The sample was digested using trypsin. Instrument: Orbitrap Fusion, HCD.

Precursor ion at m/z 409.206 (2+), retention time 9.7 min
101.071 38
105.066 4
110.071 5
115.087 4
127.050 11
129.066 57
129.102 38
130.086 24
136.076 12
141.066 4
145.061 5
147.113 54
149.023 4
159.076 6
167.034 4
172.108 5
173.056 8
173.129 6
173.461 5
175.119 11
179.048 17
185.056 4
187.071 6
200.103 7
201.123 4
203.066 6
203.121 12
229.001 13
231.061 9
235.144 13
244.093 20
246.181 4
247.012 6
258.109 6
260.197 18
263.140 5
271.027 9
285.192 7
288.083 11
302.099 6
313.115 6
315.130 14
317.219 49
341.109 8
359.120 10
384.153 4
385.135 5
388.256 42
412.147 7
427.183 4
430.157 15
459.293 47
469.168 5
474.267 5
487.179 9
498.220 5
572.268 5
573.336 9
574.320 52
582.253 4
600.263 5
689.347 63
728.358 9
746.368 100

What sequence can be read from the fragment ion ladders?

With m/z 409.206 and charge 2+, the precursor has a neutral mass of 816.397 Da.

y fragments, read from the C-terminus, starting with one water and one proton (19.018):
y1 147.113: +128.095 = K
y(n) 459.293: +312.180 = a stretch of undetermined residues
y(n) 574.320: +115.027 = D
y(n) 689.347: +115.027 = D
Interval from the last y ion to the full peptide (MH+): 128.06 = Q

For the b series, read from the N-terminus and start from a proton (1.007):
b2 244.093: +243.086 = a gap that could be D + Q, or E + N, or G + W
b3 359.120: +115.027 = D
b4 487.179: +128.059 = Q
b5 600.263: +113.084 = L/I
Step from the final b ion to the whole peptide (MH+ - H2O): 199.13 = a gap that could be A + K

b 600.263 plus y 147.113 differs from the neutral mass plus two protons by 71.04 = A

It matches QDDQLAK, which is 816.398 Da by calculation. Note that the steps do not separate L from I.

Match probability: 99%
Fragment assignments: a1 101.07, y1-H2O 129.10, y1-NH3 130.09, y1 147.11, y2-NH3 201.12, b2 244.09, b3-H2O 341.11, b3 359.12, y4 459.29, b4-H2O 469.17, b4 487.18, a5 572.27, y5 574.32, b5-H2O 582.25, b5 600.26, y6 689.35